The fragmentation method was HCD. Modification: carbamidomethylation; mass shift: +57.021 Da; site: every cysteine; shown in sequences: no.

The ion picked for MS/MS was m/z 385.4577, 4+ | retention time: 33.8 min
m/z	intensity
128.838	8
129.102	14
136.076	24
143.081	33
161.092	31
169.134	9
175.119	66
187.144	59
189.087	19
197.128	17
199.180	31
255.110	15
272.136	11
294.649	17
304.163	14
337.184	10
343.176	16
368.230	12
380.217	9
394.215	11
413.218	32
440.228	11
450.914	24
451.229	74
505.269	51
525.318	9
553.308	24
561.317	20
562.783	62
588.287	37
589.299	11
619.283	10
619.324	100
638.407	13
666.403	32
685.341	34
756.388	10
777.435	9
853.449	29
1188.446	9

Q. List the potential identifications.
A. STLIDRPAPHFER
How sure: secure

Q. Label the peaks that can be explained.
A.
* 619.324 = y10(2+)
* 451.229 = y3
* 175.119 = y1
* 562.783 = y9(2+)
* 505.269 = y8(2+)
* 588.287 = y4
* 685.341 = y5
* 413.218 = y10(3+)
* 161.092 = a2
* 450.914 = y11(3+)
* 189.087 = b2
* 294.649 = y4(2+)
* 343.176 = y5(2+)
* 304.163 = y2
* 440.228 = internal DRPA
* 272.136 = internal DR
* 337.184 = y8(3+)
* 756.388 = y6

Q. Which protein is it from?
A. Band 4.1-like protein 2 (EPB41L2, O43491), residues 529 to 541.

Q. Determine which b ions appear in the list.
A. b2.

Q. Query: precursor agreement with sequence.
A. The error is +1.0 ppm relative to the theoretical m/z of 385.4573.